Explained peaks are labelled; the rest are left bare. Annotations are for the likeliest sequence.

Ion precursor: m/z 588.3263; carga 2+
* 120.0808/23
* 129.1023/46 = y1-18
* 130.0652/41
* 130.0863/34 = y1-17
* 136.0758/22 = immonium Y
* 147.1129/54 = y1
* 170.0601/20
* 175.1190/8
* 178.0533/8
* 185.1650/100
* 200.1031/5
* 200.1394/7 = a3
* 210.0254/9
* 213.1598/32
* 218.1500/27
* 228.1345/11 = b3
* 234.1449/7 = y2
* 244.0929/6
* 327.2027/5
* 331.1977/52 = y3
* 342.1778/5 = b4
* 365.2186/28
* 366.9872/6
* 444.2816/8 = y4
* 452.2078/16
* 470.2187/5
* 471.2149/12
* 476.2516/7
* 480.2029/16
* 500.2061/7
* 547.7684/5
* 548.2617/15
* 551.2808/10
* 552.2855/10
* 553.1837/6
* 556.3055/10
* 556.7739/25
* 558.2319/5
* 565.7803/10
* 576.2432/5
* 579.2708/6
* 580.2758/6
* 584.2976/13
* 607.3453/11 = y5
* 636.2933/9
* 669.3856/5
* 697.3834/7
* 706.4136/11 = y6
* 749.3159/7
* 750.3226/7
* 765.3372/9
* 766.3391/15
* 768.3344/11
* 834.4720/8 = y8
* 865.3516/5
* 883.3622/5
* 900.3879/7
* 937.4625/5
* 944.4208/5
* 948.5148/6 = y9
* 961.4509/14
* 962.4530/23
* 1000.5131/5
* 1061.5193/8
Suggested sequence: GGLNGAVYLPSK, 99%
Elemental formula: C53H86N14O16
Calculated mass: 1174.6346 Da
Precursor mass error: +2.9 ppm
Explained intensity: 30%
Cleavages seen: 8 of 11

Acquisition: Species: Homo sapiens. Recorded for this sample: material: oocyte (single cell); time: germinal vesicle stage; treatment: none (immature). The peptides come from proteins digested with trypsin. The mass spectrometer used was Q Exactive HF, with HCD as the fragmentation method.